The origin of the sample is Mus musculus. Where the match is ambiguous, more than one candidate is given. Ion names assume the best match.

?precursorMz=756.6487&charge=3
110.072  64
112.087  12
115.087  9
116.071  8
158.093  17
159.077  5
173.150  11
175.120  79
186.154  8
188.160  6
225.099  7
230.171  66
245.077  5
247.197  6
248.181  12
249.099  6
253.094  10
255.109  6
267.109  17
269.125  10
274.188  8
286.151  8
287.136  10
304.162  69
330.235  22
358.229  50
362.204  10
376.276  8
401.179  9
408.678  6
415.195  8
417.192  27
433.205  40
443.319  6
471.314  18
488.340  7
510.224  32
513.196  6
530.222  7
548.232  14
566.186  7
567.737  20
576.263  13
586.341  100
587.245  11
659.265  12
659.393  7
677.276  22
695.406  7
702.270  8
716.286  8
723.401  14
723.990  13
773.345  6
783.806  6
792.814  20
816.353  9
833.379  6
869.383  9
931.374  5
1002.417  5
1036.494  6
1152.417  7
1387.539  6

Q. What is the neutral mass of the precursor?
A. 2266.924 Da, i.e. (m/z − 1.00728) × 3.

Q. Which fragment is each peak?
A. 175.120 = y1 +R, 304.162 = y2 +E, 433.205 = y3 +E, 548.232 = y4 +D, 677.276 = y5 +E, 833.379 = y6 +R, 417.192 = y6(2+), 358.229 = b1 +[+229.1629]-Q, 471.314 = b2 +L, 586.341 = b3 +D, 723.401 = b4 +H, 362.204 = b4(2+), 510.224 = b6(2+) +ES[+79.9663], 567.737 = b7(2+) +D, 158.093 = y1-NH3, 286.151 = y2-H2O, 287.136 = y2-NH3, 415.195 = y3-H2O, 530.222 = y4-H2O, 659.265 = y5-H2O, 816.353 = y6-NH3, 408.678 = y6-NH3(2+), 931.374 = y7-NH3, 792.814 = y13-H3PO4(2+), 1002.417 = b6-NH3, 1036.494 = b7-H3PO4, 576.263 = b8-H3PO4(2+), 869.383 = b13-H3PO4(2+), 330.235 = a1, 443.319 = a2, 695.406 = a4, 723.990 = prec-H3PO4(3+), 225.099 = internal DH-CO, 245.077 = internal ED, 249.099 = internal HE-H2O, 253.094 = internal DH, 267.109 = internal HE, 401.179 = internal DRE, 110.072 = imm. H, 112.087 = imm. R-NH3, 230.171 = cleaved tag

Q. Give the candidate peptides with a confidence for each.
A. [+229.1629]-QLDHES[+79.9663]DDADREDEER
Match confidence: confident

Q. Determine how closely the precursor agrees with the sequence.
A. The calculated m/z equals 756.6466; accordingly, the error equals +2.8 ppm.

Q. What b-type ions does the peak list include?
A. b1, b2, b3, b4, b6 and b7.

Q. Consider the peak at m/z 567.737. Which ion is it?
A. The signal at m/z 567.737 corresponds to b7(2+), namely the first 7 residues (QLDHESD), charge 2+.